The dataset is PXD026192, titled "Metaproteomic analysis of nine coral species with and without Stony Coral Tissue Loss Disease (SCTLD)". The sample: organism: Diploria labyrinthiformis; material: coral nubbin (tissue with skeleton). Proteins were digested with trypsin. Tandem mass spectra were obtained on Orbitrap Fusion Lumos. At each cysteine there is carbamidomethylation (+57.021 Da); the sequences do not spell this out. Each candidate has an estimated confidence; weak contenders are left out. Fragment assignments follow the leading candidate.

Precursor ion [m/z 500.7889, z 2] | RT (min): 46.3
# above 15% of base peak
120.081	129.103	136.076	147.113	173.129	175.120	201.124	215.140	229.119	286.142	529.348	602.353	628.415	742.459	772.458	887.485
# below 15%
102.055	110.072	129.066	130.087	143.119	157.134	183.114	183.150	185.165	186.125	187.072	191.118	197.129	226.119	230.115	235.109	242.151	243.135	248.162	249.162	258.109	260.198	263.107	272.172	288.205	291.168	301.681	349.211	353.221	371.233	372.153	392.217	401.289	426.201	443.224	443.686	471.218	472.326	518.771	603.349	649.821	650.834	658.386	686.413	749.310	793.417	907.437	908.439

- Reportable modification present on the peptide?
  No reportable modification.

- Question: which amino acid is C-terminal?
  Lysine, K.

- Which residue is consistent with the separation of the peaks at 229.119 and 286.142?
  Subtraction gives 57.023, which matches the residue mass of glycine (G) (57.021).

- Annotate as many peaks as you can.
  129.103 is y1-H2O; 130.087 is y1-NH3; 147.113 is y1; 186.125 is y2-H2O; 201.124 is a2; 229.119 is b2; 286.142 is b3; 291.168 is y3; 301.681 is y6^2+; 392.217 is y4; 602.353 is y6; 772.458 is y8; 887.485 is y9

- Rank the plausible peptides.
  {"LDGLPLTSGK": 0.99}

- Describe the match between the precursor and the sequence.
  The computed m/z is 500.7873; the error is therefore +3.2 ppm.

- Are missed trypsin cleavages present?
  Zero missed sites.